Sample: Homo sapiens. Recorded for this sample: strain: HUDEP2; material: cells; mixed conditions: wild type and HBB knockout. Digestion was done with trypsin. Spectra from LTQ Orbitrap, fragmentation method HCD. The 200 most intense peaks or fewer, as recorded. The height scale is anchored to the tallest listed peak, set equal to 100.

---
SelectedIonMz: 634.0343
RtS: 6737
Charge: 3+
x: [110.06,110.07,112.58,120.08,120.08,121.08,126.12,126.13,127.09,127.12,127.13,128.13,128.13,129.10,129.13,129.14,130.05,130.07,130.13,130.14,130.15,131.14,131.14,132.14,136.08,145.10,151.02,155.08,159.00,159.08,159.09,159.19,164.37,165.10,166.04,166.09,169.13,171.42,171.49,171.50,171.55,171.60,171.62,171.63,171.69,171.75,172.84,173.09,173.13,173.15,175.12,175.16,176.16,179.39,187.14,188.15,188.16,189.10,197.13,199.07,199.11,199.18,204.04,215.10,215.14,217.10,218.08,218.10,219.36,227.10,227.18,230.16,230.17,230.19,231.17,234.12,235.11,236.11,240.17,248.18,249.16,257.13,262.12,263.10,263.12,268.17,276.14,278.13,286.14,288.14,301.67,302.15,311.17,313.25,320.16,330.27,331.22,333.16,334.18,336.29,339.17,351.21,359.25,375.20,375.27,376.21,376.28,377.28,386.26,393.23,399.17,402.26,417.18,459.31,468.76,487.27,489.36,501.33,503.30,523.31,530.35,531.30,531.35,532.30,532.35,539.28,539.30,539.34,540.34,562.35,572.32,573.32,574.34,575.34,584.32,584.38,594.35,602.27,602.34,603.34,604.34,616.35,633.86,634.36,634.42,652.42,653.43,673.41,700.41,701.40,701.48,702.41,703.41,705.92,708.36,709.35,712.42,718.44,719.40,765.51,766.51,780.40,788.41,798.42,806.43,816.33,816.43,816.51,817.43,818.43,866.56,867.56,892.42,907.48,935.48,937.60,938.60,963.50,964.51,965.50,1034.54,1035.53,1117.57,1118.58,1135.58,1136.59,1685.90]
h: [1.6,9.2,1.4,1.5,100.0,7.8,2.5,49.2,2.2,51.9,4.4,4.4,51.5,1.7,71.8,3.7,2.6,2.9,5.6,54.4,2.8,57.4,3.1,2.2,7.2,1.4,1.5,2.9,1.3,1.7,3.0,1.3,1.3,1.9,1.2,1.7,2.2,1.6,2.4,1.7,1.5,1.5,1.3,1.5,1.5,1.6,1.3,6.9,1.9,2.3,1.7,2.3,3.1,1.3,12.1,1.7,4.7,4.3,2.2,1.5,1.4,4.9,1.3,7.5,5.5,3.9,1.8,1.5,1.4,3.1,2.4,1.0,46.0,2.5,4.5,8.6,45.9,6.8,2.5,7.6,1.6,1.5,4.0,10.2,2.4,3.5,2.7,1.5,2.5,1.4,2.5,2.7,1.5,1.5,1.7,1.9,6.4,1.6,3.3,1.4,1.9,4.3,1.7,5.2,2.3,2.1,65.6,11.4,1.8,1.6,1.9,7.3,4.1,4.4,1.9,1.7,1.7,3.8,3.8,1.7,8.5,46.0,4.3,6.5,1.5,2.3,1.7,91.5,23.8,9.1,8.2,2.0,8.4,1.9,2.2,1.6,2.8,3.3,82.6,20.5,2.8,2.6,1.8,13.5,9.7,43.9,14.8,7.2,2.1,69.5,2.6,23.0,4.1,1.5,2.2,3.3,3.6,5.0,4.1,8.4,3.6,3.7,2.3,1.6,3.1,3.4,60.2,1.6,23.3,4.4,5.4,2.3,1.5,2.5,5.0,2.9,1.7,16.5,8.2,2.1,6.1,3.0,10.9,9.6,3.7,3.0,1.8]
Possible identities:
* [+229.1629]-TAEAVN[+0.9840]FATLLYK[+229.1629]	confident
Theoretical neutral mass: 1899.0759 Da; Mass error: +2.7 ppm; Share of listed intensity explained: 82%; Bond coverage: 12 of 12; Protein match: Ankyrin-1 (ANK1, P16157); Taxon: Homo sapiens
Fragment assignments: 120.08 (immonium F); 121.08 (immonium F isotope); 126.12 (tag reporter); 126.13 (tag reporter); 127.12 (tag reporter); 127.13 (tag reporter); 128.13 (tag reporter); 128.13 (tag reporter); 129.13 (tag reporter); 129.14 (tag reporter); 130.13 (tag reporter); 130.14 (tag reporter); 130.15 (tag reporter); 131.14 (tag reporter); 131.14 (tag reporter); 132.14 (tag reporter isotope); 136.08 (immonium Y); 145.10 (AT-CO internal); 155.08 (AT-H2O internal); 173.09 (AT internal); 187.14 (TL-CO internal); 188.15 (TL-CO internal isotope); 197.13 (TL-H2O internal); 199.18 (LL-CO internal); 215.10 (VN[+0.9840] internal); 215.14 (TL internal); 227.18 (LL internal); 230.17 (whole tag); 231.17 (whole tag isotope); 235.11 (N[+0.9840]F-CO internal); 236.11 (N[+0.9840]F-CO internal isotope); 263.10 (N[+0.9840]F internal); 286.14 (AVN[+0.9840] internal); 302.15 (FAT-H2O internal); 320.16 (FAT internal); 331.22 (b1); 359.25 (y1-NH3); 376.28 (y1); 377.28 (y1 isotope); 402.26 (b2); 503.30 (a3); 531.30 (b3); 532.30 (b3 isotope); 539.34 (y2); 540.34 (y2 isotope); 574.34 (a4); 575.34 (a4 isotope); 584.32 (b4-H2O); 602.34 (b4); 603.34 (b4 isotope); 604.34 (b4 2nd isotope); 652.42 (y3); 653.43 (y3 isotope); 673.41 (a5); 701.40 (b5); 702.41 (b5 isotope); 703.41 (b5 2nd isotope); 765.51 (y4); 766.51 (y4 isotope); 798.42 (b6-H2O); 816.43 (b6); 817.43 (b6 isotope); 818.43 (b6 2nd isotope); 866.56 (y5); 867.56 (y5 isotope); 937.60 (y6); 938.60 (y6 isotope); 963.50 (b7); 964.51 (b7 isotope); 965.50 (b7 2nd isotope); 1034.54 (b8); 1035.53 (b8 isotope); 1117.57 (b9-H2O); 1118.58 (b9-H2O isotope); 1135.58 (b9); 1136.59 (b9 isotope)